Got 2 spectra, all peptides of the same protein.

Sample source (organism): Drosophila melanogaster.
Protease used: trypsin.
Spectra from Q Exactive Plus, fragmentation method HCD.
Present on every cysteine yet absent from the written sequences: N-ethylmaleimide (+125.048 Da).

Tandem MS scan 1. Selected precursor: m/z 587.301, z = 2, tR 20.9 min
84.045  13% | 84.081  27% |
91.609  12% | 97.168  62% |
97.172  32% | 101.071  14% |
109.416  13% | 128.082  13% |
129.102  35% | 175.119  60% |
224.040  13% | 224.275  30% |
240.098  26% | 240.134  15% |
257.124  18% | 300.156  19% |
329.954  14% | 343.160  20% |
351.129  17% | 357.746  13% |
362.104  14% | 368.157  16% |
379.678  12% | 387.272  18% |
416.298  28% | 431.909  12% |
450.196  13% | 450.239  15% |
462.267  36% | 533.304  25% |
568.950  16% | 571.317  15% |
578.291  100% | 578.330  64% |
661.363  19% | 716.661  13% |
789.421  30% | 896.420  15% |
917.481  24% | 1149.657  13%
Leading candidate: QQQQQASSLR
Match confidence: 99%
Annotated peaks: imm(Q-NH3) (84.05), a(1) (101.07), y(1) (175.12), b(2)-NH3 (240.10), b(2) (257.12), b(3)-NH3 (368.16), y(8)-H2O^2+ (450.24), y(4) (462.27), y(5) (533.30), parent-H2O^2+ (578.29), y(6) (661.36), y(7) (789.42), y(8) (917.48)

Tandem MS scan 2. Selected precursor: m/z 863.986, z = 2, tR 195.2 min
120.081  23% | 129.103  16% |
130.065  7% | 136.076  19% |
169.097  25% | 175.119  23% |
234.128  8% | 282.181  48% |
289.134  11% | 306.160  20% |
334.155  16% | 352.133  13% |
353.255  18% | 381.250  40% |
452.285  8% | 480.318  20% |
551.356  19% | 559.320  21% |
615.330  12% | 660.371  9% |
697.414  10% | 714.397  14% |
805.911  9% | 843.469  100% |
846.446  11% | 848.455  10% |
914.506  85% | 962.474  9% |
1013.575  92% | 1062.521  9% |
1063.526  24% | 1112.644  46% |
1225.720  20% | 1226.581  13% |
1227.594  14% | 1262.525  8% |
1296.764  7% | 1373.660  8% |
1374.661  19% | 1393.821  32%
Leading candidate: WFPALVVAPTAQATVR
Match confidence: 99%
Annotated peaks: imm(F) (120.08), int PA (169.10), y(1) (175.12), int PAL (282.18), a(2) (306.16), b(2) (334.16), int PALV (381.25), int PALVV (480.32), int PALVVA (551.36), b(5) (615.33), y(14)^2+ (697.41), b(6) (714.40), y(8) (843.47), y(9) (914.51), y(10) (1013.58), y(11) (1112.64), y(12) (1225.72), y(13) (1296.76), y(14) (1393.82)
Looks chimeric with: GFM(+15.99)FYTDWTPSLSR [z=2] - b(3) (352.13), y(5) (559.32), y(6) (660.37), y(7) (846.45), y(9) (1062.52), b(10) (1262.53)

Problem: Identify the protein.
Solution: Hat-trick, isoform D (htk, Q9VWP5).